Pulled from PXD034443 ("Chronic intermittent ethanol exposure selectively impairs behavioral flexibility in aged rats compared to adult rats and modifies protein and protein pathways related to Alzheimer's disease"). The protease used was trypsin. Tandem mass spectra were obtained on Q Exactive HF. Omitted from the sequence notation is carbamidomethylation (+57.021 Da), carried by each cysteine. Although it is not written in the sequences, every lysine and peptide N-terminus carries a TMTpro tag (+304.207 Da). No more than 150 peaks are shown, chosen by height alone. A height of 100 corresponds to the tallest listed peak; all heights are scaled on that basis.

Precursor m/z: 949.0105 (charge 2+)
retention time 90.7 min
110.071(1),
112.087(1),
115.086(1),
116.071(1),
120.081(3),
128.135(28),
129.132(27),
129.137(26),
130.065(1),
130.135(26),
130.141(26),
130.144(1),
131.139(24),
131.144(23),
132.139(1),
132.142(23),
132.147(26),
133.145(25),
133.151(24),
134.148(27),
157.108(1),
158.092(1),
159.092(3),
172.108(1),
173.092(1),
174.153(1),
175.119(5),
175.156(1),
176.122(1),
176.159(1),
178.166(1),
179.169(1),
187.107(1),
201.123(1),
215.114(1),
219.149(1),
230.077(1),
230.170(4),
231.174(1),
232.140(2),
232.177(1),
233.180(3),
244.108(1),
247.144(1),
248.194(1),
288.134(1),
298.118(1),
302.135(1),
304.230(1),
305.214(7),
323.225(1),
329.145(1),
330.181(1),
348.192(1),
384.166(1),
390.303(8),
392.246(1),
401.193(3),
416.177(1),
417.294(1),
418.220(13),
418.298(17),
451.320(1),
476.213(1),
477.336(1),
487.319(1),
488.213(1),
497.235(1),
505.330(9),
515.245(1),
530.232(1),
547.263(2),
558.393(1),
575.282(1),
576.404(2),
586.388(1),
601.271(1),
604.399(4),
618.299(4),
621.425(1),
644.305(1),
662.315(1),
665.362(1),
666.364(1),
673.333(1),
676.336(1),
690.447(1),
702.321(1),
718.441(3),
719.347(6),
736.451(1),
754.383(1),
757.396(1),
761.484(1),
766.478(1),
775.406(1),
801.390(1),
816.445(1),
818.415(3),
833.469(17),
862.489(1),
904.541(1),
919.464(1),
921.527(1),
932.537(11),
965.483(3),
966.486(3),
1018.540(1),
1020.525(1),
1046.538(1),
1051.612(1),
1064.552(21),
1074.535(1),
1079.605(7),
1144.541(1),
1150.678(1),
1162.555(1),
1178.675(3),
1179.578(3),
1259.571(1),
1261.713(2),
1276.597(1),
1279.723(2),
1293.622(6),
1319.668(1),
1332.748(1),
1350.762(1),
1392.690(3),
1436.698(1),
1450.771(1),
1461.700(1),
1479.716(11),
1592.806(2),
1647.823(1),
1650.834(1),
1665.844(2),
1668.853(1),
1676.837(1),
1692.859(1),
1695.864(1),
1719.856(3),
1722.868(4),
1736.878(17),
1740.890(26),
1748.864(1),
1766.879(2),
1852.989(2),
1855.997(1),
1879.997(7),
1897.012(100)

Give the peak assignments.
175.119 y1 +R, 232.140 y2 +G, 418.220 y3 +W, 547.263 y4 +E, 618.299 y5 +A, 719.347 y6 +T, 818.415 y7 +V, 965.483 y8 +F, 1064.552 y9 +V, 1179.578 y10 +D, 1293.622 y11 +N, 1392.690 y12 +V, 1479.716 y13 +S, 418.298 b1 +L, 505.330 b2 +S, 604.399 b3 +V, 718.441 b4 +N, 833.469 b5 +D, 932.537 b6 +V, 1079.605 b7 +F, 1178.675 b8 +V, 1279.723 b9 +T, 1350.762 b10 +A, 157.108 y1-H2O, 158.092 y1-NH3, 215.114 y2-NH3, 401.193 y3-NH3, 530.232 y4-NH3, 601.271 y5-NH3, 702.321 y6-NH3, 801.390 y7-NH3, 1046.538 y9-H2O, 1162.555 y10-NH3, 1276.597 y11-NH3, 1461.700 y13-H2O, 487.319 b2-H2O, 586.388 b3-H2O, 816.445 b5-NH3, 1261.713 b9-H2O, 1332.748 b10-H2O, 390.303 a1, 477.336 a2, 576.404 a3, 690.447 a4, 904.541 a6, 1051.612 a7, 1150.678 a8, 1897.012 prec, 173.092 TA internal, 187.107 SV internal, 201.123 VT internal, 219.149 VF-CO internal, 230.077 ND internal, 244.108 WG internal, 247.144 VF internal, 302.135 TAE internal, 329.145 VND internal, 330.181 FVT-H2O internal, 348.192 FVT internal, 416.177 SVND internal, 476.213 NDVF internal, 488.213 TAEW internal, 112.087 Imm-R-NH3, 120.081 Imm-F, 159.092 Imm-W, 305.214 tag ion, 128.135 reporter, 129.132 reporter, 129.137 reporter, 130.135 reporter, 130.141 reporter, 130.144 reporter, 131.139 reporter, 131.144 reporter, 132.139 reporter, 132.142 reporter, 132.147 reporter, 133.145 reporter, 133.151 reporter, 134.148 reporter, 176.122 y1 isotope, 966.486 y8 isotope

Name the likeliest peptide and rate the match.
LSVNDVFVTAEWGR
How sure: 0.99

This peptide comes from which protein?
Peroxiredoxin-5 (Prdx5, A0A0G2JSS8), residues 141 to 154.

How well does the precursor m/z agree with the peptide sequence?
Calculation gives m/z 949.0106, hence an error of -0.1 ppm.